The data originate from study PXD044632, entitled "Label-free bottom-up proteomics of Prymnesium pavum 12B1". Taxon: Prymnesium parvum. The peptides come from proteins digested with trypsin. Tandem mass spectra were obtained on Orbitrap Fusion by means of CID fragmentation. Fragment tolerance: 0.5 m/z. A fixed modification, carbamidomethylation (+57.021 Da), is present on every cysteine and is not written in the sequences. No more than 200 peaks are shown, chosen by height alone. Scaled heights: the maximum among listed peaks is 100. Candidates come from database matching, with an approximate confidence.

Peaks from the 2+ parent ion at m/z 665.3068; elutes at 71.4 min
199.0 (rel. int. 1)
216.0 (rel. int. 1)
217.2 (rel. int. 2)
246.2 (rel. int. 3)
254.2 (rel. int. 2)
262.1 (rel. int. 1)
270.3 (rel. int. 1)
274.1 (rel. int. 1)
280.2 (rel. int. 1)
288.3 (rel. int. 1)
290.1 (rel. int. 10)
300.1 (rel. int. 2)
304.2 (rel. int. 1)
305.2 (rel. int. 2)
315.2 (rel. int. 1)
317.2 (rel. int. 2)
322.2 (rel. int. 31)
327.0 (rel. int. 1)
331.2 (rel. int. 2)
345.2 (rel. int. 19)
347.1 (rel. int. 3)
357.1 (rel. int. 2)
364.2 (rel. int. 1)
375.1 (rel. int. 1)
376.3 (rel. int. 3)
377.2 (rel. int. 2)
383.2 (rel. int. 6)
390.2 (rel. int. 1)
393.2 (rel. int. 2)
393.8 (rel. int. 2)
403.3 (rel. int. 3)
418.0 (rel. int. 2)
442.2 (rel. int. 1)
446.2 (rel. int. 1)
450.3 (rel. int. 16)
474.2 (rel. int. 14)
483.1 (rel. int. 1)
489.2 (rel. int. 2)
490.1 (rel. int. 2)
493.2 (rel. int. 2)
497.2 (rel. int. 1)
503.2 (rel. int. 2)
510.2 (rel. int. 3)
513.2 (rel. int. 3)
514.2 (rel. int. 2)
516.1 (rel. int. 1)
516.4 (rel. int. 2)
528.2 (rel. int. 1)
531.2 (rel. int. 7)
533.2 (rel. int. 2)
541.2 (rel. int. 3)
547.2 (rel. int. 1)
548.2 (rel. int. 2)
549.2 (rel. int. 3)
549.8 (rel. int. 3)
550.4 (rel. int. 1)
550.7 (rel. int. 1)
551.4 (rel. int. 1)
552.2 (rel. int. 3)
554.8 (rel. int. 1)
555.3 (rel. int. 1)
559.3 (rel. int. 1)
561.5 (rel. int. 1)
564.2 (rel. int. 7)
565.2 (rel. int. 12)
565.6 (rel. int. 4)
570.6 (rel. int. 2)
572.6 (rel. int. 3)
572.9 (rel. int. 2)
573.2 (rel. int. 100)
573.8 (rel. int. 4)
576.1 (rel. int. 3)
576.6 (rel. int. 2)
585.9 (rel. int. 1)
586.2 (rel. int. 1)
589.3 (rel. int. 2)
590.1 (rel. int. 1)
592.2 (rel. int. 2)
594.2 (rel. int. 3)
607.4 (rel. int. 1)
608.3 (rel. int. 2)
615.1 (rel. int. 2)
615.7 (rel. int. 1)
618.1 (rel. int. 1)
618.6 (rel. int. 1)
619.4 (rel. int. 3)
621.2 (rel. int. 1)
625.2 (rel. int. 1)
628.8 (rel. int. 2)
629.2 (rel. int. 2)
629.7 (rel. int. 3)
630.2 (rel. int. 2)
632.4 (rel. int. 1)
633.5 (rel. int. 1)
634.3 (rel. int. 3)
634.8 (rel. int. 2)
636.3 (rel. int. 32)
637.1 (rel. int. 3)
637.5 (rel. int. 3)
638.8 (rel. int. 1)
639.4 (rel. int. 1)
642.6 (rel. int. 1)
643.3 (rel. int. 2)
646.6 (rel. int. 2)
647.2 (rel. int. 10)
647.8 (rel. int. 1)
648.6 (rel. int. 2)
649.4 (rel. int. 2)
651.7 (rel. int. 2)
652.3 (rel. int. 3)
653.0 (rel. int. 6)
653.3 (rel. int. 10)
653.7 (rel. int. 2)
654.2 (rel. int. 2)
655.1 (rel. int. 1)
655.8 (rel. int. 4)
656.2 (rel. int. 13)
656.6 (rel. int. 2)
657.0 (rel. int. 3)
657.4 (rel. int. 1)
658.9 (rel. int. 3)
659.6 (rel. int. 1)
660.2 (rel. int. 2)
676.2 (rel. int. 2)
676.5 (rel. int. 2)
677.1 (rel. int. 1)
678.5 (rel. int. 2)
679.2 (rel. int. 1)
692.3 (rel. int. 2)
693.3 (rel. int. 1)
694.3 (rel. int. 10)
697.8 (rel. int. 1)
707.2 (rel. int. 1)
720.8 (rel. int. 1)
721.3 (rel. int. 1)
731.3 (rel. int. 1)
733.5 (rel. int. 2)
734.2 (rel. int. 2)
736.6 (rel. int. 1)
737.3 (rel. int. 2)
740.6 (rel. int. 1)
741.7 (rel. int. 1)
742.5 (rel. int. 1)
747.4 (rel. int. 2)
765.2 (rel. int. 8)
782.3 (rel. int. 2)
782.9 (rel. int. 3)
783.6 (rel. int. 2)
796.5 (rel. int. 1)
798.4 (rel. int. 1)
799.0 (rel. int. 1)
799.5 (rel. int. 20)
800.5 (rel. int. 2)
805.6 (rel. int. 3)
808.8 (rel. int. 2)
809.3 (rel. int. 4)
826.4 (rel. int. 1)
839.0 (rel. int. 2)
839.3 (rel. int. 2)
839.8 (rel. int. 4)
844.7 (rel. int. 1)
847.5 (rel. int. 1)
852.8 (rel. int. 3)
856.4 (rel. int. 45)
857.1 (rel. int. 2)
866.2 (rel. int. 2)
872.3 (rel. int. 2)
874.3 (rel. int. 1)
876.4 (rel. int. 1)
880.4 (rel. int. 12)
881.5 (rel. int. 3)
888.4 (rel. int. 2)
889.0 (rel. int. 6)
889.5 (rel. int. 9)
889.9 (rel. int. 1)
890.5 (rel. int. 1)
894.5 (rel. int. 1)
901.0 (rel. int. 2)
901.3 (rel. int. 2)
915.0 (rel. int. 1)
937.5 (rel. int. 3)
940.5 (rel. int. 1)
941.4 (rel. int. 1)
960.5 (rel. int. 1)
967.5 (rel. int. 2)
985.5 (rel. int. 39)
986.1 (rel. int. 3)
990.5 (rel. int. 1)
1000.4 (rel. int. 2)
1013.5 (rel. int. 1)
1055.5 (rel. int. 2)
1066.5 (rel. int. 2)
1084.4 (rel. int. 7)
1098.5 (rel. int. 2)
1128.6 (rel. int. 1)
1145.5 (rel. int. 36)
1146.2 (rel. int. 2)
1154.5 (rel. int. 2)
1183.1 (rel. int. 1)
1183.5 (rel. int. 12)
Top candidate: AICEGYADGFVK
Confidence: confident
Calculated mass: 1328.6071 Da
Precursor error: -6.0 ppm
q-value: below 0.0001
Protein: Mercuric reductase (AB1Y20_007102, A0AB34J2A8)
Residues: 402-413
Measured neutral mass: 1328.599 Da
Order not shown by the fragments: A1-I2
Peak identities:
m/z 246.2: y2
m/z 317.2: a3
m/z 345.2: b3
m/z 376.3: y3-NH3
m/z 450.3: y4
m/z 474.2: b4
m/z 503.2: a5
m/z 513.2: b5-H2O
m/z 531.2: b5
m/z 565.2: y5
m/z 573.2: y10^2
m/z 619.4: y6-NH3
m/z 636.3: y6
m/z 637.1: y6 isotope
m/z 656.2: prec-H2O^2
m/z 694.3: b6
m/z 799.5: y7
m/z 800.5: y7 isotope
m/z 856.4: y8
m/z 880.4: b8
m/z 881.5: b8 isotope
m/z 937.5: b9
m/z 985.5: y9
m/z 1084.4: b10
m/z 1145.5: y10
m/z 1183.5: b11